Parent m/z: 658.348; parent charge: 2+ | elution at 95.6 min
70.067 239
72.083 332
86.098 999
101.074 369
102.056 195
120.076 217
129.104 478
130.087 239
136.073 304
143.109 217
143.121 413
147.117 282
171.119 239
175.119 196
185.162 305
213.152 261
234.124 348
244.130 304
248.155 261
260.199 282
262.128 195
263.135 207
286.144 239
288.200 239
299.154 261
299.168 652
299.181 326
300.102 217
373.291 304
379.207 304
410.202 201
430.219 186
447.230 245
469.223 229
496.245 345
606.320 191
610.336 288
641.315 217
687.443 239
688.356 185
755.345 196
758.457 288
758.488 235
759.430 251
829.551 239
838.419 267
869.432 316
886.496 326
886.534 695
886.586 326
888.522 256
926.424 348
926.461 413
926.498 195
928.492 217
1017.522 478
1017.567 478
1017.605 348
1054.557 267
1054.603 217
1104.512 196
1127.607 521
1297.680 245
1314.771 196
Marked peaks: 147.117 is y1 +K; 248.155 is y2 +T; 379.207 is y3 +M; 641.315 is y5 +YV; 869.432 is y7 +EV; 926.461 is y8 +G; 1054.557 is y9 +K; 262.128 is b2 +NF; 447.230 is b4 +KG; 838.419 is b7 +EVY; 129.104 is y1-H2O; 130.087 is y1-NH3; 430.219 is b4-NH3; 234.124 is a2; 286.144 is int GEV; 72.083 is immonium V; 102.056 is immonium E; 136.073 is immonium Y
Proposed peptides: {"NFKGEVYVMTK": 0.99}
Modifications: none
Chemical formula: C60H94N14O17S
Theoretical neutral mass: 1314.6642 Da
Cleavages seen: 8 of 10
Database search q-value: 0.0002
Taxon: Limosilactobacillus reuteri

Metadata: Sample conditions: organism: Lactobacillus reuteri; strain: ATCC 23272; material: cell pellet; time: 60 h growth; medium: MRS broth, anaerobic. Protease used: trypsin. Acquisition instrument: TripleTOF 5600.